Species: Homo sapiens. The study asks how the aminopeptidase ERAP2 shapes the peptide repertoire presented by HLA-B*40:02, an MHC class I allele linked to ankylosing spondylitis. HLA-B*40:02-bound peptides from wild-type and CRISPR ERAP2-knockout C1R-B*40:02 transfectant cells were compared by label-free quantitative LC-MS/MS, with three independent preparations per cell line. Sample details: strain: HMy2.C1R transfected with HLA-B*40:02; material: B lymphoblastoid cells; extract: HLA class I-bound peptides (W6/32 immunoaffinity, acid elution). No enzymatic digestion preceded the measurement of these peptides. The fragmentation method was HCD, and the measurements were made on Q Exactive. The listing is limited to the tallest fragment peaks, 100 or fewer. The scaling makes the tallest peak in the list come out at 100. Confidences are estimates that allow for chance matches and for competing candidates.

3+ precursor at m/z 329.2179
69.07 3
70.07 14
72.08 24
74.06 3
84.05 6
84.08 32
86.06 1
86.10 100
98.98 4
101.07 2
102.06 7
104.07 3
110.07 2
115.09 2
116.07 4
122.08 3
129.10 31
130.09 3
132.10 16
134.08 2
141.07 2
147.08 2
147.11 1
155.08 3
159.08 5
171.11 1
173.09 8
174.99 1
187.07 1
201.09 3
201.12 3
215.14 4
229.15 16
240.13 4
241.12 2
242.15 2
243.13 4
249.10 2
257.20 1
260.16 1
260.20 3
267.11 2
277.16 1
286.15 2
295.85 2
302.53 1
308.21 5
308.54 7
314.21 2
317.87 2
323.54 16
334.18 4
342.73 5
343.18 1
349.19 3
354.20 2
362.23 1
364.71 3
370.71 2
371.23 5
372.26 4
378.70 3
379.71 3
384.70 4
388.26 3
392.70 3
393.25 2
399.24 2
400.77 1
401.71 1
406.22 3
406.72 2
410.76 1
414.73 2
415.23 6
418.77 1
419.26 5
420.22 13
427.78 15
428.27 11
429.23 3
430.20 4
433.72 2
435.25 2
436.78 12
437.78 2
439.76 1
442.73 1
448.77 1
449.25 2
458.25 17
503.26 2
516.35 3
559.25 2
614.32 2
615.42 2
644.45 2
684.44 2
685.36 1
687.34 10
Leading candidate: LEKVKKQL (0.99)
Modified residues: none | Monoisotopic mass: 984.6332 Da | Mass error: -1.3 ppm | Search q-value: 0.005 | Protein match: Myosin-4 (MYH4, Q9Y623) | Residues: 1530-1537 | Neutral mass: 984.632 Da | Residues the ladder does not order: none
Ions assigned: 72.08: immonium V | 84.05: immonium E-H2O | 84.08: immonium K-NH3 | 86.10: immonium L/I | 101.07: immonium Q | 102.06: immonium E | 132.10: y(1) | 215.14: a(2) | 242.15: y(2)-H2O | 243.13: b(2) | 257.20: int. KK | 260.16: y(2) | 323.54: prec-NH3^3 | 354.20: b(3)-NH3 | 372.26: y(6)^2 | 388.26: y(3) | 418.77: b(7)-H2O^2 | 419.26: b(7)-NH3^2 | 427.78: b(7)^2 | 428.27: y(7)-NH3^2 | 436.78: y(7)^2 | 516.35: y(4) | 615.42: y(5)